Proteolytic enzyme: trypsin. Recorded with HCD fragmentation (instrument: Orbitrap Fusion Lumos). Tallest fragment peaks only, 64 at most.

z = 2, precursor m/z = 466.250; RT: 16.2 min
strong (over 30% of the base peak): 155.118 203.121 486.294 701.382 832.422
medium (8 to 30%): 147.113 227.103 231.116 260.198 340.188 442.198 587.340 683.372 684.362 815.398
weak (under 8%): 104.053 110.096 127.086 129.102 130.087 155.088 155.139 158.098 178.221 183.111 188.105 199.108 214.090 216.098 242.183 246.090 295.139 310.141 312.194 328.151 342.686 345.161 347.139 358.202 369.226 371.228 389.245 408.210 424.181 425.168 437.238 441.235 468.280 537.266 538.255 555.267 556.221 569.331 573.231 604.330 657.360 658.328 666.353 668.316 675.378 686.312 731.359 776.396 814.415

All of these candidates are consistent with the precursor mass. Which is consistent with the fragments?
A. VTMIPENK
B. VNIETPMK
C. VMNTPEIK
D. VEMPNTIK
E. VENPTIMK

C = VMNTPEIK.

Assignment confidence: 0.99
Fragment matches: 104.053: immonium M | 129.102: y1-H2O | 130.087: y1-NH3 | 147.113: y1 | 188.105: internal NT-CO | 199.108: internal TP | 203.121: a2 | 216.098: internal NT | 227.103: internal PE | 231.116: b2 | 246.090: internal MN | 260.198: y2 | 310.141: internal TPE-H2O | 328.151: internal TPE | 340.188: internal PEI | 342.686: y6-NH3(2+) | 345.161: b3 | 347.139: internal MNT | 371.228: y3-H2O | 389.245: y3 | 441.235: internal TPEI | 468.280: y4-H2O | 486.294: y4 | 569.331: y5-H2O | 587.340: y5 | 683.372: y6-H2O | 684.362: y6-NH3 | 701.382: y6 | 814.415: y7-H2O | 815.398: y7-NH3 | 832.422: y7